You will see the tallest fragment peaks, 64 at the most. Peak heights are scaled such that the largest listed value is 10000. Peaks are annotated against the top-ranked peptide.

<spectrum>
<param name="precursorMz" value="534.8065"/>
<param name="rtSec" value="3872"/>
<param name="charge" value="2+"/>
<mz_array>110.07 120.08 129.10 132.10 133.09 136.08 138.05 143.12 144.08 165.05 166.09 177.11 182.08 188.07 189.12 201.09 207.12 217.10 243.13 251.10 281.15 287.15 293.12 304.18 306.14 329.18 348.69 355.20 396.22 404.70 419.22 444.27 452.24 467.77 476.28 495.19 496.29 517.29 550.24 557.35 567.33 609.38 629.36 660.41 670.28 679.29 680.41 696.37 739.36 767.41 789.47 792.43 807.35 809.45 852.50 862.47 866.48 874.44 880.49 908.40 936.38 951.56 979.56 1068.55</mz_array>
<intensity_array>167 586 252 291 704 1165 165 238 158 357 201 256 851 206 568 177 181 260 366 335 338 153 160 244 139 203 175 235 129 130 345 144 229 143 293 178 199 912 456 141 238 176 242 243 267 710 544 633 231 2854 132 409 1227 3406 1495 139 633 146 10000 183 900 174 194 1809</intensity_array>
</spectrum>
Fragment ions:
- y2, 189.12
- b7-H2O²⁺, 396.22
- b4, 496.29
- internal PRELA, 567.33
- b5, 609.38
- b6, 680.41
- b7-NH3, 792.43
- b7, 809.45
- a8, 852.50
- b8-H2O, 862.47
- b8, 880.49
- a9, 951.56
- b9, 979.56
ID: LPRELAEAVA [99%]
Modifications: none | Calculated mass: 1067.5975 Da | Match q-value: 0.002 | Protein: SUMO-activating enzyme subunit 2 (UBA2, Q9UBT2) | Taxon: Homo sapiens | Neutral mass: 1067.598 Da | Order not fixed by the main ion series: L1-E4

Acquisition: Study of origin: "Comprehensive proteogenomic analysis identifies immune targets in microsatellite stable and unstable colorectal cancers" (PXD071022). Sample species: Homo sapiens. Sample details: material: primary tumor tissue (colon); clinical group: colorectal adenocarcinoma; extract: HLA class I peptides (W6/32 immunoprecipitation). These are peptides measured without any protease digest. Measurements were performed with Orbitrap Ascend as the instrument.